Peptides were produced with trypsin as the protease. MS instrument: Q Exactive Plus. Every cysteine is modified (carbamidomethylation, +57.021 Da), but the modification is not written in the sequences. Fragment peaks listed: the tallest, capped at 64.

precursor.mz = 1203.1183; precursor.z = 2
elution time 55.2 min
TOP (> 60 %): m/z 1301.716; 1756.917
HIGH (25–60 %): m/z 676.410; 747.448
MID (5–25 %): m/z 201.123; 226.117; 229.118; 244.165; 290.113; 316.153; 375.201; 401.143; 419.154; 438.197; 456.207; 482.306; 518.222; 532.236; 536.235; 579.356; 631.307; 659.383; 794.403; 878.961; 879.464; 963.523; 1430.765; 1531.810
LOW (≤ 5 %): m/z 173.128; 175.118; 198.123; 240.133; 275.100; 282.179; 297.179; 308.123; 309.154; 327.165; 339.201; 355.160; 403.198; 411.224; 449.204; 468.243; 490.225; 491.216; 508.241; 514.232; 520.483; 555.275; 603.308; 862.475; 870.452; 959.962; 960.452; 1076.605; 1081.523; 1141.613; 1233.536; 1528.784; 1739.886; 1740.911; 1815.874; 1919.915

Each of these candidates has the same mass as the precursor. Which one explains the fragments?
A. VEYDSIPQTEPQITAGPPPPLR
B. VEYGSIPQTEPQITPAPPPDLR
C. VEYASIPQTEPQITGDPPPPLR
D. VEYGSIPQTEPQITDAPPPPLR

Candidate D: VEYGSIPQTEPQITDAPPPPLR. Matches (b and y ions) = 5 for A, 12 for B, 5 for C and 16 for D.

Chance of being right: 0.99
Peak labels:
m/z 175.118: y1
m/z 198.123: int. PQ-28
m/z 201.123: a2
m/z 226.117: int. PQ
m/z 229.118: b2
m/z 290.113: int. YGS-18
m/z 308.123: int. YGS
m/z 309.154: int. PQT-18
m/z 327.165: int. PQT
m/z 339.201: int. IPQ
m/z 355.160: int. EPQ
m/z 449.204: b4
m/z 456.207: int. PQTE
m/z 468.243: int. EPQI
m/z 482.306: y4
m/z 508.241: a5
m/z 518.222: b5-18
m/z 536.235: b5
m/z 555.275: int. PQITD
m/z 579.356: y5
m/z 631.307: b6-18
m/z 659.383: y6-17
m/z 676.410: y6
m/z 747.448: y7
m/z 862.475: y8
m/z 870.452: y16-17^2+
m/z 878.961: y16^2+
m/z 879.464: y16^2+ isotope
m/z 963.523: y9
m/z 1076.605: y10
m/z 1301.716: y12
m/z 1430.765: y13
m/z 1531.810: y14
m/z 1739.886: y16-17
m/z 1756.917: y16